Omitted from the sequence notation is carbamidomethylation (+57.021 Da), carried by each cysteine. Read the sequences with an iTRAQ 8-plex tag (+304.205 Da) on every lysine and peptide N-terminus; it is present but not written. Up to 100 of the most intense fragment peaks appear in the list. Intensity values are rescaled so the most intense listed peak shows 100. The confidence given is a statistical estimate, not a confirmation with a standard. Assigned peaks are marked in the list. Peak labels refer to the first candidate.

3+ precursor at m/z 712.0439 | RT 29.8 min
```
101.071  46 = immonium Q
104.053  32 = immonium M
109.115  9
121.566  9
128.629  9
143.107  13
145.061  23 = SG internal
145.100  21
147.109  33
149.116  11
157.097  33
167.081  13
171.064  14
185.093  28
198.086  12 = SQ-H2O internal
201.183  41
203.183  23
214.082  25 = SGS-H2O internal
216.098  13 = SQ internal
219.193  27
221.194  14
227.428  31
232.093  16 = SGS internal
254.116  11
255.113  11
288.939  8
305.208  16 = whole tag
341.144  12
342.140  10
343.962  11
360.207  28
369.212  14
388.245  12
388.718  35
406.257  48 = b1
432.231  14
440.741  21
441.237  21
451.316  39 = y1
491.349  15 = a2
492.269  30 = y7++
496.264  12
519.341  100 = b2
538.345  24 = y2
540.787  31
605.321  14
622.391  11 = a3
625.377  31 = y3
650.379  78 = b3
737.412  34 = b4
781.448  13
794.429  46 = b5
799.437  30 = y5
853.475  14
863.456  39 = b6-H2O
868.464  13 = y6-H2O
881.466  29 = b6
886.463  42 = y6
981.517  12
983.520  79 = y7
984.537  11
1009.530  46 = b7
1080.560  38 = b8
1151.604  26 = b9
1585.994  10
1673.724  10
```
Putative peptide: TLMSGSQAAPSSSSSK [secure, 99%]
Elemental formula: C74[13C]14H152N24[15N]2O32S | Calculated monoisotopic mass: 2133.1197 Da | Share of listed intensity explained: 60% | Backbone bonds with an ion: 14 of 15 | Order taken from the database: none

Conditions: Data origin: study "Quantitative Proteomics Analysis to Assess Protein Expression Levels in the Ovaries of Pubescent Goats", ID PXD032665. Sample organism: Capra hircus. Sample conditions: strain: Anhui white goat; material: ovary; itraq mix: prepubertal and pubertal ovaries. Enzymatic digestion was performed using trypsin. What were the spectra measured on? Q Exactive HF.